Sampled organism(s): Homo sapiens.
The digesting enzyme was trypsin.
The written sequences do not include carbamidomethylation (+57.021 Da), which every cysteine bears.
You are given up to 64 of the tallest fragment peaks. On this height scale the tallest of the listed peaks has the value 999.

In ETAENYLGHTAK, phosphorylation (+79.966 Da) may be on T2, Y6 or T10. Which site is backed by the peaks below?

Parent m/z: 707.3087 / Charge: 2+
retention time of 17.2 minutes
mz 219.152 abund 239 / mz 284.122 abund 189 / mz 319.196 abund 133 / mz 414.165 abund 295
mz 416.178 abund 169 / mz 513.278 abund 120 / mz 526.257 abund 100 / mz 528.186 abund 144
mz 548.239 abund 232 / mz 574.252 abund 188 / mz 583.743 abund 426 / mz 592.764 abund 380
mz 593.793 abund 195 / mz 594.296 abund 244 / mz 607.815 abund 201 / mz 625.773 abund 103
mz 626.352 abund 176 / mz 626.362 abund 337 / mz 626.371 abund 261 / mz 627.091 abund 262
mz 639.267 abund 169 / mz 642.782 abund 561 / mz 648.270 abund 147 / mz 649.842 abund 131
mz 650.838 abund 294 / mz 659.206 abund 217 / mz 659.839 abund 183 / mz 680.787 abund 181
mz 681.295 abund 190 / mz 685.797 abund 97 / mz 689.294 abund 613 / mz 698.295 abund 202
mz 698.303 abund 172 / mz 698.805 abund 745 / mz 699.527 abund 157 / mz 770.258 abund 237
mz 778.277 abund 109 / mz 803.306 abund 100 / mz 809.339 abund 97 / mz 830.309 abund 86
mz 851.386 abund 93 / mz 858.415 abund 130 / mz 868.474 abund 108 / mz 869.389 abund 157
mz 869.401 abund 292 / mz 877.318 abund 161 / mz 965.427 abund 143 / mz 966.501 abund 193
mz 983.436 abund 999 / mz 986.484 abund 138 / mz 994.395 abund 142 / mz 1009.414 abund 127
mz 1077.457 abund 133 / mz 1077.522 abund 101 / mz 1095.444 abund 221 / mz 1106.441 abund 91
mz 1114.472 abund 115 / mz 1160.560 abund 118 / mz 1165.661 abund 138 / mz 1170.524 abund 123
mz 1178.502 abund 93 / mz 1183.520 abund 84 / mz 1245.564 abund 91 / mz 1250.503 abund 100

Localization to Y6 is in line with y7 at 869.389, y8 at 983.436 and y10 at 1183.520; localization to T2 is not. It is Y6, and not T10, that fits y3 at 319.196, y5 at 513.278 and y6 at 626.362. The residue carrying it is Y6: ETAENY[Phospho]LGHTAK.

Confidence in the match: 0.99
Labelled peaks: 319.196 [y3], 513.278 [y5], 626.362 [y6], 869.389 [y7], 983.436 [y8], 1183.520 [y10], 642.782 [y11²⁺], 851.386 [y7-H2O], 965.427 [y8-H2O], 1095.444 [y9-NH3], 548.239 [y9-NH3²⁺], 583.743 [y10-NH3²⁺], 284.122 [b3-H2O], 528.186 [b5-NH3], 698.303 [parent-H2O²⁺], 698.805 [parent-NH3²⁺], 416.178 [int. TAEN]